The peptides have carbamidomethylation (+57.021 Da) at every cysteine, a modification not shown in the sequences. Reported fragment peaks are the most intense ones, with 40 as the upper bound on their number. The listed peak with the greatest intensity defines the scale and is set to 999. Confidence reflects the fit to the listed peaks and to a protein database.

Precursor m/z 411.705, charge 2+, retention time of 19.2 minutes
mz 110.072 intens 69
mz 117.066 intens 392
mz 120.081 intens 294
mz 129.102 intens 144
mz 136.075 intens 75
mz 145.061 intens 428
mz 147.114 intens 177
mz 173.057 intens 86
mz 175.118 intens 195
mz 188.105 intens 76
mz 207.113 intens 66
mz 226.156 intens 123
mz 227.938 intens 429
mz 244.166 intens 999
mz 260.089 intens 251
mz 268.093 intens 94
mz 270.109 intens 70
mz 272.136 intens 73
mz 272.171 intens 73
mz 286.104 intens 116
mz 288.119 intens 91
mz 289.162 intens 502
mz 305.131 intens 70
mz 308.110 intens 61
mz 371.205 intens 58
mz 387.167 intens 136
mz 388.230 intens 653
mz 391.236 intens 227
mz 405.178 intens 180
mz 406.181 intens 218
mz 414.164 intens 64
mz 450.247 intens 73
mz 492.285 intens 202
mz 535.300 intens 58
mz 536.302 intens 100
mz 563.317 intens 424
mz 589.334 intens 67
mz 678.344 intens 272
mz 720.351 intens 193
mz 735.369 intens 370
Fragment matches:
y1 +K 147.114
y2 +P 244.166
y3 +F 391.236
y4 +T 492.285
y5 +A 563.317
y6 +D 678.344
y7 +G 735.369
b2 +SG 145.061
b3 +D 260.089
y1-18 129.102
y2-18 226.156
b5-18 414.164
a2 117.066
internal-GD 173.057
internal-DAT-18 270.109
internal-DAT 288.119
F immonium 120.081
Proposed sequence: SGDATFPK
Match confidence: very strong, 99%
PTMs: none | Calculated monoisotopic mass: 821.3919 Da | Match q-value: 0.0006 | Measured neutral mass: 821.395 Da | Order not shown by the fragments: none

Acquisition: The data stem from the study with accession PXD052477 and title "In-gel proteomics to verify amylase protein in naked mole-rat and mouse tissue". Species in the dataset: Mus musculus and Heterocephalus glaber. Digestion of the proteins employed trypsin. Fragment spectra were generated by HCD and measured on Orbitrap Exploris 480.